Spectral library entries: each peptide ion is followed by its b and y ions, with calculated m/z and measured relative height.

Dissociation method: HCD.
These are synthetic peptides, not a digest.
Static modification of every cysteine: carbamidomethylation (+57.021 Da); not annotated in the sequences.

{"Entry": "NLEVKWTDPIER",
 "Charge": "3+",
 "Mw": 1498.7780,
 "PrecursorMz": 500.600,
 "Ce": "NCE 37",
 "mz_values": [175.1190, 228.1343, 257.6528, 304.1616, 357.1768, 417.2456, 456.2453, 514.2984, 522.7773, 572.3115, 629.3253, 730.3730, 916.4523, 1044.5472],
 "intensity_values": [246, 79, 151, 95, 41, 122, 9, 1000, 44, 9, 90, 181, 241, 32],
 "ion": ["y1", "b2", "y4++", "y2", "b3", "y3", "b4", "y4", "y8++", "y9++", "y5", "y6", "y7", "y8"]}

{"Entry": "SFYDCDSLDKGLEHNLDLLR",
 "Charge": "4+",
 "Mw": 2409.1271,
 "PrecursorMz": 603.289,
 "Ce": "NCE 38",
 "mz_values": [175.1190, 235.1077, 288.2030, 401.2871, 440.7536, 505.2749, 516.3140, 541.6335, 561.8170, 579.9758, 590.3276, 629.3981, 633.3194, 654.3751, 671.6617, 711.8886, 726.0162, 743.4410, 768.4307, 811.9467, 869.4601, 880.4999, 949.4755, 1006.9890, 1009.5425, 1122.6266, 1179.6481, 1307.7430, 1422.7699],
 "intensity_values": [719, 696, 179, 969, 535, 64, 590, 68, 43, 56, 353, 626, 272, 796, 199, 489, 64, 1000, 171, 469, 460, 693, 271, 246, 402, 146, 604, 121, 105],
 "ion": ["y1", "b2", "y2", "y3", "y7++", "y8++", "y4", "y14+++", "y9++", "y15+++", "y10++", "y5", "y16+++", "y11++", "y17+++", "y12++", "y18+++", "y6", "y13++", "y14++", "y15++", "y7", "y16++", "y17++", "y8", "y9", "y10", "y11", "y12"]}

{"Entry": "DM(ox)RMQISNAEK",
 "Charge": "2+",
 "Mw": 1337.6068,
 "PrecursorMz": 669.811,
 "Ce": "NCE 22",
 "mz_values": [147.1128, 276.1554, 347.1925, 532.2366, 548.2675, 612.2972, 791.3539, 1063.4659, 1192.5085],
 "intensity_values": [80, 35, 26, 31, 50, 1000, 43, 26, 78],
 "ion": ["y1", "y2", "y3", "b9++", "y5", "y10++", "b6", "b9", "b10"]}

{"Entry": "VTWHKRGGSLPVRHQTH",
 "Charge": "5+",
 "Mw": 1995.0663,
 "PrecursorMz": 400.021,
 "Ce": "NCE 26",
 "mz_values": [129.0659, 156.0768, 201.1234, 257.1244, 261.6246, 292.1596, 339.6751, 374.8771, 385.1830, 387.2027, 389.2094, 437.7357, 440.2508, 448.9130, 461.7539, 491.6113, 492.2845, 505.2700, 522.2419, 524.2616, 537.2976, 537.7938, 537.9708, 561.8120, 566.3045, 594.8152, 599.3240, 678.3430, 736.9133, 777.4114, 874.4642, 922.5006],
 "intensity_values": [49, 681, 90, 83, 7, 364, 40, 6, 22, 6, 194, 1000, 6, 47, 73, 255, 72, 315, 19, 8, 895, 27, 247, 101, 16, 11, 88, 9, 12, 10, 7, 9],
 "ion": ["y2++", "y1", "b2", "y2", "y4++", "y7+++", "y5++", "b10+++", "y3", "b3", "y6++", "y7++", "b12+++", "y12+++", "b8++", "y13+++", "b13+++", "b9++", "y4", "b4", "y14+++", "y9++", "b14+++", "b10++", "y10++", "y11++", "y15+++", "y5", "y13++", "y6", "y7", "b8"]}

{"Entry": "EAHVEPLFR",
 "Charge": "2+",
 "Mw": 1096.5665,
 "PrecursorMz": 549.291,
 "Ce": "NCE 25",
 "mz_values": [175.1190, 201.0870, 219.1108, 338.1459, 437.2143, 449.2507, 462.2347, 484.7693, 532.3242, 566.2569, 661.3668, 760.4352],
 "intensity_values": [85, 20, 25, 323, 157, 1000, 24, 159, 261, 105, 370, 282],
 "ion": ["y1", "b2", "b4++", "b3", "b4", "y7++", "b8++", "y8++", "y4", "b5", "y5", "y6"]}

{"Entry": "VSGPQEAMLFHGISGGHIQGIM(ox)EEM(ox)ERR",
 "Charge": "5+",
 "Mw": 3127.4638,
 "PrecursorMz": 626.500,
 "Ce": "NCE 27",
 "mz_values": [166.1137, 175.1190, 187.1077, 244.1292, 341.1819, 368.6740, 469.2405, 475.2271, 587.9384, 591.7657, 599.2897, 607.2980, 644.6403, 655.7950, 669.3203, 690.3265, 706.3581, 712.3370, 727.8585, 736.3406, 739.3494, 756.3692, 777.0441, 820.7242, 844.4033, 881.4040, 887.4174, 930.1036, 966.4567],
 "intensity_values": [294, 219, 808, 90, 61, 128, 85, 144, 166, 199, 184, 641, 408, 231, 224, 575, 440, 243, 87, 1000, 338, 188, 156, 231, 460, 291, 414, 176, 247],
 "ion": ["y2++", "y1", "b2", "b3", "b4", "y5++", "b5", "y11+++", "y15+++", "y9++", "b11++", "y4", "y17+++", "y10++", "b7", "y18+++", "b21+++", "y11++", "b14++", "y5", "y19+++", "b15++", "y20+++", "y21+++", "y22+++", "y15++", "y23+++", "y24+++", "y17++"]}

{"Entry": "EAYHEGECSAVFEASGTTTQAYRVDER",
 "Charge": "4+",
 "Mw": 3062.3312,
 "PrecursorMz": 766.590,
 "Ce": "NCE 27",
 "mz_values": [175.1190, 201.0870, 304.1616, 344.1403, 567.7115, 617.2457, 698.8444, 742.3604, 777.8790, 842.4003, 849.3678, 915.9345, 965.4687, 1000.9872, 1036.5171, 1044.5033, 1134.4156, 1233.4841],
 "intensity_values": [283, 74, 299, 224, 188, 118, 471, 597, 983, 484, 269, 1000, 319, 117, 207, 208, 208, 304],
 "ion": ["y1", "b2", "y2", "b6++", "b10++", "b11++", "y12++", "y13++", "y14++", "y15++", "b23+++", "y16++", "y17++", "y18++", "y8", "y19++", "b10", "b11"]}

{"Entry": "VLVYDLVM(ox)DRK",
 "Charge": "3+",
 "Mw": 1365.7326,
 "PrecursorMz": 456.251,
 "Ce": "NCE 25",
 "mz_values": [147.1128, 152.1106, 213.1598, 283.1418, 303.2139, 312.2282, 332.6760, 389.2180, 418.2408, 446.7315, 528.2631, 565.2762, 577.7974, 590.3184, 634.3394, 664.3447, 703.4025, 777.4287, 892.4557, 1055.5190],
 "intensity_values": [13, 7, 246, 3, 58, 16, 6, 40, 14, 70, 359, 61, 1000, 12, 335, 54, 8, 43, 96, 38],
 "ion": ["y1", "y2++", "b2", "y4++", "y2", "b3", "y5++", "y6++", "y3", "y7++", "y8++", "y4", "y9++", "b5", "y10++", "y5", "b6", "y6", "y7", "y8"]}

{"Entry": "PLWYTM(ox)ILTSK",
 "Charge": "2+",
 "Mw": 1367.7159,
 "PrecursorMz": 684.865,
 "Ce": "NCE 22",
 "mz_values": [147.1128, 211.1441, 234.1448, 335.1925, 397.2234, 448.2766, 560.2867, 561.3607, 579.7968, 636.3389, 661.3344, 708.3961, 808.3698, 809.4437, 921.4539, 972.5070, 1034.5380, 1135.5856, 1158.5863, 1271.6704],
 "intensity_values": [38, 546, 94, 200, 250, 62, 122, 39, 255, 64, 48, 71, 42, 223, 56, 391, 120, 60, 1000, 112],
 "ion": ["y1", "b2", "y2", "y3", "b3", "y4", "b4", "y5", "y9++", "y10++", "b5", "y6", "b6", "y7", "b7", "y8", "b8", "b9", "y9", "y10"]}

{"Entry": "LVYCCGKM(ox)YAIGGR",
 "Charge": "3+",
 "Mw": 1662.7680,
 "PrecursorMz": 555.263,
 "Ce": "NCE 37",
 "mz_values": [175.1190, 213.1598, 232.1404, 289.1619, 402.2459, 473.2831, 484.7527, 564.7681, 636.3464, 644.7834, 726.3151, 753.3058, 775.8492, 783.3818, 911.4767, 968.4982, 1128.5288],
 "intensity_values": [260, 568, 112, 1000, 898, 777, 106, 309, 950, 413, 491, 52, 37, 334, 91, 324, 280],
 "ion": ["y1", "b2", "y2", "y3", "y4", "y5", "y9++", "y10++", "y6", "y11++", "y12++", "b6", "y13++", "y7", "y8", "y9", "y10"]}